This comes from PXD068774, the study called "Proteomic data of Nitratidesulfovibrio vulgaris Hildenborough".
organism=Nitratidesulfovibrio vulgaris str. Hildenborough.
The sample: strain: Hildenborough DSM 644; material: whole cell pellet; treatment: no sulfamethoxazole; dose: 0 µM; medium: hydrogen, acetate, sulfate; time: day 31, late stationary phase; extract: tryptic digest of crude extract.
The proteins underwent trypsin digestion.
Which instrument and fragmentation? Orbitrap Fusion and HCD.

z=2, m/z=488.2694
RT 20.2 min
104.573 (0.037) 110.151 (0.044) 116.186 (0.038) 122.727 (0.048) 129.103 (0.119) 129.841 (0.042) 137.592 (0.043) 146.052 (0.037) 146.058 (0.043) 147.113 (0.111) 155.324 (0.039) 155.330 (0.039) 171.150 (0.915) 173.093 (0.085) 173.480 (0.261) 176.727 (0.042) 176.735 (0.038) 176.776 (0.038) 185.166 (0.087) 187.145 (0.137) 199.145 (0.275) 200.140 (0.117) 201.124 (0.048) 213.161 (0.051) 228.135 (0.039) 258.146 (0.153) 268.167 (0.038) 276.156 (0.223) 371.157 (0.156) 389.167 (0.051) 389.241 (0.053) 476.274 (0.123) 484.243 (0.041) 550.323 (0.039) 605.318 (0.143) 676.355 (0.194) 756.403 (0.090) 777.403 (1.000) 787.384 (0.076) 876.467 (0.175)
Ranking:
1) VVTAESIEK - 99%
Theoretical neutral mass: 974.5284 Da
Explained intensity: 69%
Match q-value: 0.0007
Source protein: Aminotransferase, DegT/DnrJ/EryC1/StrS family (DVU_0352, Q72F62)
Residues the ladder does not order: none
Fragment matches:
| m/z | ion |
|---|---|
| 777.403 | y(7) |
| 171.150 | a(2) |
| 199.145 | b(2) |
| 276.156 | y(2) |
| 676.355 | y(6) |
| 876.467 | y(8) |
| 258.146 | y(2)-H2O |
| 605.318 | y(5) |
| 476.274 | y(4) |
| 129.103 | y(1)-H2O |
| 147.113 | y(1) |
| 173.093 | internal-TA |
| 389.241 | y(3) |
| 389.167 | internal-TAES |
| 201.124 | internal-VT |